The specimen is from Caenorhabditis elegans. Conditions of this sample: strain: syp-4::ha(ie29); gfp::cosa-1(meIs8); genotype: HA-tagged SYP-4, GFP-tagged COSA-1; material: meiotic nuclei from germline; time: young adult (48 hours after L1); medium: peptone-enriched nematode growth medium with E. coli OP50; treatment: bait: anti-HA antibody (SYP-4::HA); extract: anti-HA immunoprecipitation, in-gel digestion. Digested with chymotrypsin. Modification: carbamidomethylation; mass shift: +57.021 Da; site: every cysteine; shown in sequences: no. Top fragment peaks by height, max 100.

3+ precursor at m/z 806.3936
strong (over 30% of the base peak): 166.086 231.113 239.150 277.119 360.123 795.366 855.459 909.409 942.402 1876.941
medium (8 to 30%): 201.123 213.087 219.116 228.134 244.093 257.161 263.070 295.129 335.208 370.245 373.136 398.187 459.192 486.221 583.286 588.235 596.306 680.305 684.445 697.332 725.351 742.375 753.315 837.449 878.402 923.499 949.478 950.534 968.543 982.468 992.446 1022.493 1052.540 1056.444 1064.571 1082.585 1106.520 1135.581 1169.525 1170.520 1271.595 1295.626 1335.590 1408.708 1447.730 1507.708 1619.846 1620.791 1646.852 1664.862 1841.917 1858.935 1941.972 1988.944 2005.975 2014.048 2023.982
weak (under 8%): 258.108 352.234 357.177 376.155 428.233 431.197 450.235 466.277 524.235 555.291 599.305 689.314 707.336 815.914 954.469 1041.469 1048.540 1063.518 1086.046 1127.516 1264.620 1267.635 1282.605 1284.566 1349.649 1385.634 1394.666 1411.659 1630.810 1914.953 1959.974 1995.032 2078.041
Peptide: QKINEEIINPERAEPDM[+15.9949]VEF
ID confidence: 99%
Other contenders: none
Mods: oxidation on M17
Explained intensity: 53%
Bond coverage: 11 of 19
Taxon: Caenorhabditis elegans
Order not fixed by the main ion series: Q1-K2, N4-E6, P10-E14, P15-D16
Interpreted peaks: 166.09 -> y1; 295.13 -> y2; 753.32 -> y6; 1335.59 -> y11; 257.16 -> b2; 370.25 -> b3; 742.38 -> b6; 855.46 -> b7; 428.23 -> b7^2; 968.54 -> b8; 1082.59 -> b9; 1664.86 -> b14; 1876.94 -> b16; 2023.98 -> b17; 277.12 -> y2-18; 689.31 -> y6-64; 1271.60 -> y11-64; 1385.63 -> y12-64; 239.15 -> b2-18; 352.23 -> b3-18; 466.28 -> b4-18; 596.31 -> b5-17; 725.35 -> b6-17; 837.45 -> b7-18; 950.53 -> b8-18; 1064.57 -> b9-18; 1646.85 -> b14-18; 1858.94 -> b16-18; 1959.97 -> b17-64; 2005.98 -> b17-18; 213.09 -> internal PD; 228.13 -> internal IN; 244.09 -> internal NE; 263.07 -> internal DM[+15.9949]; 357.18 -> internal INE; 360.12 -> internal PDM[+15.9949]; 373.14 -> internal NEE; 376.16 -> internal M[+15.9949]VE; 459.19 -> internal PDM[+15.9949]V; 486.22 -> internal INEE; 583.29 -> internal PERAE; 588.24 -> internal PDM[+15.9949]VE